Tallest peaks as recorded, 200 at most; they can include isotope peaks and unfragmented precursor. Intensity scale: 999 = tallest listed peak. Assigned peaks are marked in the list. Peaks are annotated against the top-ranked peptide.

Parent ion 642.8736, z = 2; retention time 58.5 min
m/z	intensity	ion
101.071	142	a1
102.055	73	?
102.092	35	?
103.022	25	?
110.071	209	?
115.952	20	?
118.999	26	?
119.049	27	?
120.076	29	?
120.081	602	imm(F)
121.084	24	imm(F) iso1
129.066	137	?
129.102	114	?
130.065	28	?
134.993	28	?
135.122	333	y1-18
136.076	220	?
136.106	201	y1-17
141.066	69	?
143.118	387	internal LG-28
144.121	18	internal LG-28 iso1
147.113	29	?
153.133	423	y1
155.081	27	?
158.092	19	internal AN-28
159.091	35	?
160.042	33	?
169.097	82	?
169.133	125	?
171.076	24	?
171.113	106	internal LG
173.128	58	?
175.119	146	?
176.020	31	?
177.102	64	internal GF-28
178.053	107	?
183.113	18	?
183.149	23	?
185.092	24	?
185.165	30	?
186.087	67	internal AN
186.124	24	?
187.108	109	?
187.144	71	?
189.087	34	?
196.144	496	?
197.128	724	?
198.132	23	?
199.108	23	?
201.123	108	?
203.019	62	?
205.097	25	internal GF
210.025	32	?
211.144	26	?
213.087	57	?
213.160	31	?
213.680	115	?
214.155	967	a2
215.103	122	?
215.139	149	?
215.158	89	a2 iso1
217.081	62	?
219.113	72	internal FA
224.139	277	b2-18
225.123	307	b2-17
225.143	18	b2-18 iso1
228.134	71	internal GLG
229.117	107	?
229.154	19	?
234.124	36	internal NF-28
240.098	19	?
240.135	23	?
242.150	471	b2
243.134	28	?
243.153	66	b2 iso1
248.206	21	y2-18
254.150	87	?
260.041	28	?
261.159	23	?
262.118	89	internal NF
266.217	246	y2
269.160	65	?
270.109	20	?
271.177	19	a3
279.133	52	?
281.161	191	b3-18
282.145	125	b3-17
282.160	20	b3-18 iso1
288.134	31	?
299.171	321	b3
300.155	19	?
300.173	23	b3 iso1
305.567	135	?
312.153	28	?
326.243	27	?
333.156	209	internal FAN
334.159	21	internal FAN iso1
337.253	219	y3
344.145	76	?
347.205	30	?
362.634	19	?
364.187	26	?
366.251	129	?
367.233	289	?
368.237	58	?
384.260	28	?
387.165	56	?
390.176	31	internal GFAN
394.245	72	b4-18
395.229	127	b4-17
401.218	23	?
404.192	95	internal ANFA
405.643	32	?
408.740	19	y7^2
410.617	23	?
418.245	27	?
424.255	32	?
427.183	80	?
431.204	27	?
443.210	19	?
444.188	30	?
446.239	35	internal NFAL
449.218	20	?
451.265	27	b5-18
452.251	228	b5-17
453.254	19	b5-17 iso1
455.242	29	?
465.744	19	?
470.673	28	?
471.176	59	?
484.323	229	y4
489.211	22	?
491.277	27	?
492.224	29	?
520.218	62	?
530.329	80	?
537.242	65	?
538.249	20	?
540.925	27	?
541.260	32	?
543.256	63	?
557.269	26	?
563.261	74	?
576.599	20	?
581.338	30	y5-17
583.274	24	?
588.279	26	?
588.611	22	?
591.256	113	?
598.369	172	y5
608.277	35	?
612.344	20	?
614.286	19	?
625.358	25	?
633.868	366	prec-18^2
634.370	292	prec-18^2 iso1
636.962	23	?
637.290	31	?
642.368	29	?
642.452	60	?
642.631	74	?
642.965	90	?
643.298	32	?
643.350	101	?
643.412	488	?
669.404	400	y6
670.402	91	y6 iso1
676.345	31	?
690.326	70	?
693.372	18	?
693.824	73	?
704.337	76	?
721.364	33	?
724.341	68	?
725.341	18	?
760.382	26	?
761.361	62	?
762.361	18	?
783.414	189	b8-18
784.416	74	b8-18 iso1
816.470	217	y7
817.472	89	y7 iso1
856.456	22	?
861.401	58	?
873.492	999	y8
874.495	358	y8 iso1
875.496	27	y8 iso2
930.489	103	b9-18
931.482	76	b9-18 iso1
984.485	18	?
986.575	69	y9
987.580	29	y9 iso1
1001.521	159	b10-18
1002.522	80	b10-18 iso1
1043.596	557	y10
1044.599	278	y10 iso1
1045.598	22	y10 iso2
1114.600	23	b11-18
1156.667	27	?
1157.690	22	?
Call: QLGLGFANFALK(+6) 0.99
Modifications: a heavy SILAC label on K12
Formula: C55[13C]6H95N15O15
Calculated monoisotopic mass: 1283.7333 Da
Mass error: -0.5 ppm
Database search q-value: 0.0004
Protein match: Lysyl oxidase homolog 4 (Loxl4, Q924C6)
Order not shown by the fragments: Q1-L2

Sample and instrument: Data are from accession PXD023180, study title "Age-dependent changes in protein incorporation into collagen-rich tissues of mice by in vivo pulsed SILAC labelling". Sample from Mus musculus. Male mice were fed a heavy-lysine SILAC diet for 3-week pulses at different ages (weaning to 7 weeks, with or without a 3-week light chase; 12–15 weeks; 42–45 weeks). The study measured new protein incorporation into cartilage, bone, skin and plasma to follow proteome turnover during skeletal growth and ageing. Sample details: treatment: pulsed SILAC heavy lysine diet. Proteins were subjected to digestion with trypsin. Fragmentation was done with HCD.